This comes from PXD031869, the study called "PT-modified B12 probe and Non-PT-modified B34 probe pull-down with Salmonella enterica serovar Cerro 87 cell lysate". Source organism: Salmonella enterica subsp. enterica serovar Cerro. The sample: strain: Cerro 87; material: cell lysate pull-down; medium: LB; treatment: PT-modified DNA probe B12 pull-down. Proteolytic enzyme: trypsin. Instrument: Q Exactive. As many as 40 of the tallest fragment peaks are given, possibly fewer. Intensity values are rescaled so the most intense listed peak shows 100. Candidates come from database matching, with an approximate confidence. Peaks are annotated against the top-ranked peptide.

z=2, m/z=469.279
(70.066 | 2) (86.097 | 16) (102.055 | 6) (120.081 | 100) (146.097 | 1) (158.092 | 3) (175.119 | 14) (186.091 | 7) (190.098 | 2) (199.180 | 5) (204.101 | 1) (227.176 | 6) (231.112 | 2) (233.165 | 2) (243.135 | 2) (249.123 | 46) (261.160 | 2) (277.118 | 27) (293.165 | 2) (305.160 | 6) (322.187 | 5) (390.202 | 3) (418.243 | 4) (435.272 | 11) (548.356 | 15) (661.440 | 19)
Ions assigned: imm(F) (120.08); a2 (249.12); b2 (277.12); y5 (661.44); imm(L/I) (86.10); y4 (548.36); y1 (175.12); y3 (435.27); y2-NH3 (305.16); internal LL (227.18); imm(E) (102.06); y2 (322.19); internal LL-CO (199.18); y3-NH3 (418.24); b3 (390.20); y1-NH3 (158.09); internal LF-CO (233.17); internal LF (261.16); internal EL (243.14)
Proposed sequence: FELLLFR
Probability: 99%
Chemical formula: C47H72N10O10
Calculated mass: 936.5433 Da
Share of listed intensity explained: 94%
Precursor neutral mass: 936.543 Da